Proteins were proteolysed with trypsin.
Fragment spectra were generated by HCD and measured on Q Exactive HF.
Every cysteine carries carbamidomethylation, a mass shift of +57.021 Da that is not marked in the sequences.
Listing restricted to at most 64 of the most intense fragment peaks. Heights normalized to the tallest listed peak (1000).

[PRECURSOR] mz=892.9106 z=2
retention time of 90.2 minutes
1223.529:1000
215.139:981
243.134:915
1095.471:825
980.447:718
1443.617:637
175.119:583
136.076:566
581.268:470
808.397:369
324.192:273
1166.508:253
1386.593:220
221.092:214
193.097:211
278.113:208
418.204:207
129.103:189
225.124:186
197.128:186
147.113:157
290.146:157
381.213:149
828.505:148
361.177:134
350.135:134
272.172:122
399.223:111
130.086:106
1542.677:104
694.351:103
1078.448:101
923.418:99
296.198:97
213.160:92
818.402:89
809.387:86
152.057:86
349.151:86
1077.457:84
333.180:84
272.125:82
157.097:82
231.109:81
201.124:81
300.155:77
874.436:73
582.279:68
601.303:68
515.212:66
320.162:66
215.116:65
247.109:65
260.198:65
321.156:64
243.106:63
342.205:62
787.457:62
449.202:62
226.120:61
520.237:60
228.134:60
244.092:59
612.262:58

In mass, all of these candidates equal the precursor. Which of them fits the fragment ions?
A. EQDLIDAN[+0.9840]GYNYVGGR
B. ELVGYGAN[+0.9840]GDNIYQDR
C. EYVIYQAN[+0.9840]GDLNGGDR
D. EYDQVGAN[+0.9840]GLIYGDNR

Option: B; peptide: ELVGYGAN[+0.9840]GDNIYQDR. How many b and y ions does each candidate match? 1 for A, 18 for B, 2 for C and 1 for D.

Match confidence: near certain, 99%
Assignments: int VG-CO 129.103; imm(Y) 136.076; int VG 157.097; y1+ 175.119; int GY-CO 193.097; int LV 213.160; a2+ 215.139; int GY 221.092; b2-H2O+ 225.124; int NI 228.134; b2+ 243.134; int QD 244.092; int GYG 278.113; y2+ 290.146; int VGY 320.162; b3-H2O+ 324.192; b3+ 342.205; int GYGA 349.151; b4-H2O+ 381.213; b4+ 399.223; y3+ 418.204; int IYQD 520.237; y4+ 581.268; b6-H2O+ 601.303; y11++ 612.262; y5+ 694.351; y6+ 808.397; y7+ 923.418; y8+ 980.447; y9-H2O+ 1077.457; y9-NH3+ 1078.448; y9+ 1095.471; y10+ 1166.508; y11+ 1223.529; y12+ 1386.593; y13+ 1443.617; y14+ 1542.677